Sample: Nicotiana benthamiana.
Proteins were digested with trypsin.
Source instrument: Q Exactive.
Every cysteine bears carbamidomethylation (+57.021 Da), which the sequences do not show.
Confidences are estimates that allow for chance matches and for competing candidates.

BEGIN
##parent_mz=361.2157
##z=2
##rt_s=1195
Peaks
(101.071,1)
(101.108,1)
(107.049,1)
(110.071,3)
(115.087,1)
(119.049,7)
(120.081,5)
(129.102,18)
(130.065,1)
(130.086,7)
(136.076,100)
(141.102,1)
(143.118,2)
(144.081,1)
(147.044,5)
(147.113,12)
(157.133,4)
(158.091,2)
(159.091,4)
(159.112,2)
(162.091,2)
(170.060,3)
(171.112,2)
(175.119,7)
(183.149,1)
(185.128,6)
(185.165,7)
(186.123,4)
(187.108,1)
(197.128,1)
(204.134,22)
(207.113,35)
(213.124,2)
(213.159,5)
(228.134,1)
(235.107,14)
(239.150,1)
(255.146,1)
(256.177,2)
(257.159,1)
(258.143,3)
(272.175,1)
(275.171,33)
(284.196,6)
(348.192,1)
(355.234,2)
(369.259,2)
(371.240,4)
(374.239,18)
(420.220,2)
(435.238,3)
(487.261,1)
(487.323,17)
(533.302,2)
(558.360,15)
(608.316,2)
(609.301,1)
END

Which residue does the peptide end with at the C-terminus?
That is lysine (K).

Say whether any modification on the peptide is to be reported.
Modifications to report: none.

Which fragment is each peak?
imm(K) = 101.108, y1-H2O = 129.102, y1-NH3 = 130.086, imm(Y) = 136.076, int. VA-CO = 143.118, y1 = 147.113, int. AI-CO = 157.133, int. VA = 171.112, int. AI = 185.128, int. IV-CO = 185.165, y2-H2O = 186.123, y2-NH3 = 187.108, y2 = 204.134, a2 = 207.113, int. IV = 213.159, int. VAG = 228.134, b2 = 235.107, y3-H2O = 257.159, y3-NH3 = 258.143, y3 = 275.171, int. AIV = 284.196, b3 = 348.192, int. AIVA = 355.234, y4 = 374.239, y5 = 487.323, y6 = 558.360

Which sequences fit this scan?
YAIVAGK, 0.99

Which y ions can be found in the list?
y1, y2, y3, y4, y5 and y6.

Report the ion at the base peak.
m/z 136.076: imm(Y), the immonium ion of tyrosine.

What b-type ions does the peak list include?
b2 and b3.